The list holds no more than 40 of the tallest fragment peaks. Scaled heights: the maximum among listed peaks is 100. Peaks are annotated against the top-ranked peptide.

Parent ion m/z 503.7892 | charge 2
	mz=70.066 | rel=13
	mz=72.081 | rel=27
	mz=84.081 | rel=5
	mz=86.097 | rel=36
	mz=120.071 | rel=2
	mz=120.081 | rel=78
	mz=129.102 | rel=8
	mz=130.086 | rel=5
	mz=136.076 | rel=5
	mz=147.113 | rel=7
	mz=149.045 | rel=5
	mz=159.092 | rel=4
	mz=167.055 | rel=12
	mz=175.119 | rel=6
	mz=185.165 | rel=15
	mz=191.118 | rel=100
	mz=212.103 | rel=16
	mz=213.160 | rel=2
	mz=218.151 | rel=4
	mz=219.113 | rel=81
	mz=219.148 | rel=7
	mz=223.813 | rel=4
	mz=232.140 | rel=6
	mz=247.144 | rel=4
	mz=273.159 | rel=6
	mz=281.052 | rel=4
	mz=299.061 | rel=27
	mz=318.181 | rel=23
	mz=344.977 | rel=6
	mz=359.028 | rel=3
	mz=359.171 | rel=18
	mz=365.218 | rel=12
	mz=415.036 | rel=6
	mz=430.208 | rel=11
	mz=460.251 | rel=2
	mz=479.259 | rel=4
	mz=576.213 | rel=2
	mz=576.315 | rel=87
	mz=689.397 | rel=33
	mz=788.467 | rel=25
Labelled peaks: {"y1": 147.113, "y2": 218.151, "y3": 365.218, "y4": 479.259, "y5": 576.315, "y6": 689.397, "y7": 788.467, "b2": 219.113, "b3": 318.181, "y1-H2O": 129.102, "y1-NH3": 130.086, "a2": 191.118, "internal VL-CO": 185.165, "internal PN": 212.103, "internal VL": 213.160, "internal FV-CO": 219.148, "internal FV": 247.144, "internal PNF": 359.171, "internal PNFA": 430.208, "imm. P": 70.066, "imm. V": 72.081, "imm. K-NH3": 84.081, "imm. L/I": 86.097, "imm. F": 120.081}
Putative peptide: AFVLPNFAK
P(correct): 99%
Molecular formula: C50H75N11O11
Precursor mass error: -0.9 ppm
Matched intensity: 86%
Backbone bonds with an ion: 7 of 8
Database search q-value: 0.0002
Taxon: Verticillium dahliae
Precursor neutral mass: 1005.564 Da
Specificity: one end was not made by the enzyme

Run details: Derived from Verticillium dahliae JR2. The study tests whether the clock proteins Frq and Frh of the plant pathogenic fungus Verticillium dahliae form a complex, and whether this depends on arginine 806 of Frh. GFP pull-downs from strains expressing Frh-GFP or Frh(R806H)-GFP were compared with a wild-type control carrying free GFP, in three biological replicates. Sample conditions: strain: JR2; material: mycelium; medium: simulated xylem medium; time: 2 days; extract: GFP pull-down eluate. The proteins had been digested by trypsin. Recorded on Q Exactive HF. These are deconvoluted peaks, so an ion of higher charge, the precursor included, can appear at its 1+ m/z.